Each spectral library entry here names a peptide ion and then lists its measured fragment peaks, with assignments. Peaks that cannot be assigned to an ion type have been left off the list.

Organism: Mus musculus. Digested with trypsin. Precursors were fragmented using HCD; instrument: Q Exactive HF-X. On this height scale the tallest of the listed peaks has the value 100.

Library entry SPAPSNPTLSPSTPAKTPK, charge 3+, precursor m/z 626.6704
{147.11, 40} = y1; {157.10, 46} = a2; {185.09, 100} = b2; {228.13, 39} = a3; {244.17, 48} = y2; {256.13, 35} = b3; {299.14, 43} = int. PSN; {463.77, 28} = y9^2+;
{554.26, 33} = b6; {641.40, 99} = y6; {734.35, 47} = b8-H2O; {742.44, 34} = y7; {811.95, 43} = y16^2+; {829.48, 33} = y8; {847.45, 44} = y17^2+; {926.53, 84} = y9;
{1013.56, 55} = y10
Chance of being right: 99%

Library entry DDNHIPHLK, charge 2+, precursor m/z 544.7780
{84.08, 55} = Imm-K-NH3; {86.10, 32} = Imm-L/I; {87.06, 6} = Imm-N; {88.04, 5} = a1; {101.11, 4} = Imm-K; {110.07, 41} = Imm-H; {129.10, 100} = y1-H2O; {130.09, 24} = y1-NH3;
{147.11, 41} = y1; {207.12, 3} = int. PH-CO; {223.16, 4} = int. HI-CO; {231.06, 5} = b2; {235.12, 25} = int. PH; {242.19, 4} = y2-H2O; {251.15, 6} = int. HI; {252.11, 4} = int. NH;
{260.20, 25} = y2; {348.20, 9} = int. HIP; {365.19, 4} = int. NHI; {367.13, 3} = int. DNH; {372.73, 11} = y6^2+; {397.26, 12} = y3; {406.67, 3} = b7-NH3^2+; {415.18, 25} = b7^2+;
{421.24, 6} = y7-NH3^2+; {429.75, 9} = y7^2+; {454.17, 21} = a4; {465.14, 5} = b4-NH3; {471.72, 4} = b8^2+; {476.30, 4} = y4-H2O; {482.16, 40} = b4; {487.26, 6} = y8^2+;
{494.31, 50} = y4; {535.78, 3} = prec-H2O^2+; {536.26, 10} = prec-NH3^2+; {567.25, 8} = a5; {578.22, 4} = b5-NH3; {595.25, 31} = b5; {607.39, 10} = y5; {692.30, 3} = b6;
{829.36, 7} = b7
Chance of being right: 99%

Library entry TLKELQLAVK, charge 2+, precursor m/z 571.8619
{84.05, 8} = Imm-E-H2O; {84.08, 27} = Imm-K-NH3; {86.10, 37} = Imm-L/I; {101.07, 8} = Imm-Q; {101.11, 3} = Imm-K; {102.06, 7} = Imm-E; {129.10, 100} = y1-H2O; {130.09, 16} = y1-NH3;
{143.12, 11} = int. AV-CO; {147.11, 31} = y1; {157.13, 3} = int. LA-CO; {171.11, 5} = int. AV; {185.13, 2} = int. LA; {187.14, 88} = a2; {197.13, 4} = b2-H2O; {215.14, 16} = b2;
{228.17, 2} = y2-H2O; {242.15, 4} = int. LQ; {242.19, 5} = int. LK; {246.18, 13} = y2; {317.22, 8} = y3; {357.21, 2} = b6^2+; {371.19, 4} = int. ELQ; {430.30, 7} = y4;
{456.28, 13} = y8-NH3^2+; {464.80, 47} = y8^2+; {472.28, 8} = b4; {521.34, 6} = y9^2+; {562.86, 2} = prec-H2O^2+; {563.35, 4} = prec-NH3^2+; {585.36, 2} = b5; {671.45, 17} = y6;
{713.42, 4} = b6; {782.48, 8} = y7-H2O; {800.49, 31} = y7; {826.50, 2} = b7; {880.52, 2} = b8-NH3; {897.54, 2} = b8; {928.59, 24} = y8
Chance of being right: 99%

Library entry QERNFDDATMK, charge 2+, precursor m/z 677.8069
{102.06, 7} = Imm-E; {104.05, 8} = Imm-M; {129.10, 100} = y1-H2O; {130.09, 19} = y1-NH3; {147.11, 26} = y1; {278.15, 24} = y2; {379.20, 6} = y3; {450.23, 11} = y4;
{453.19, 8} = b7^2+; {530.23, 7} = b9-H2O^2+; {549.25, 8} = y9^2+; {565.26, 10} = y5; {668.80, 24} = prec-H2O^2+; {669.30, 18} = prec-NH3^2+; {790.34, 16} = b6; {905.38, 23} = b7;
{976.40, 11} = b8; {1077.46, 10} = b9
Chance of being right: 99%